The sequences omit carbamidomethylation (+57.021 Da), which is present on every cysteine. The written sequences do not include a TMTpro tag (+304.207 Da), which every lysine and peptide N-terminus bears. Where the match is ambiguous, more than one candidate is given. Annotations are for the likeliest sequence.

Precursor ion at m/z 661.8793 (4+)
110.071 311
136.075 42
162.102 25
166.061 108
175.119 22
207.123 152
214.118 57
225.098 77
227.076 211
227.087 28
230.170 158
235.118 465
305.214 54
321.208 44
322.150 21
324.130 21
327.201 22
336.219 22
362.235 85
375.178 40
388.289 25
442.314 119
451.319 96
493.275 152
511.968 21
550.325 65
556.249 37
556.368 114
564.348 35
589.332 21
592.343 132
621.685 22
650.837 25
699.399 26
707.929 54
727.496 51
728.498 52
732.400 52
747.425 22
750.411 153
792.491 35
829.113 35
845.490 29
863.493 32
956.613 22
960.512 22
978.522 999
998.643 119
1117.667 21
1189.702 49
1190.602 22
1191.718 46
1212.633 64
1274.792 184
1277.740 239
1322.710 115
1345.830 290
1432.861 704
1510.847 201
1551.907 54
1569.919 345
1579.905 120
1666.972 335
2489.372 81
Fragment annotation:
  451.319 y1 +K
  442.314 y2^2 +K
  998.643 y3 +D
  556.368 y4^2 +L
  1274.792 y5 +Y
  1345.830 y6 +A
  1432.861 y7 +S
  1569.919 y8 +H
  1666.972 y9 +P
  362.235 b1 +G
  493.275 b2 +M
  592.343 b3 +V
  750.411 b5 +AS
  863.493 b6 +L
  978.522 b7 +D
  1212.633 b9 +PH
  707.929 y7-H2O^2
  1551.907 y8-H2O
  732.400 b5-H2O
  845.490 b6-H2O
  960.512 b7-H2O
  564.348 a3
  207.123 internal PH-CO
  225.098 internal HS
  235.118 internal PH
  322.150 internal PHS
  556.249 internal PHSAY
  110.071 imm. H
  136.075 imm. Y
  305.214 cleaved tag
Putative IDs:
#1 GMVASLDPHSAYLDKK (99%)
Mods: only the fixed ones
Formula: C100[13C]21H197N23[15N]6O33S
Error: +0.2 ppm
Explained intensity: 72%
Backbone bonds with an ion: 14 of 15
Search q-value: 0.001
Observed mass: 2643.488 Da

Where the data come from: Enzyme: trypsin. Recorded on Orbitrap Exploris 480. Fragment m/z values are singly charged equivalents where a charge could be assigned, and as recorded otherwise.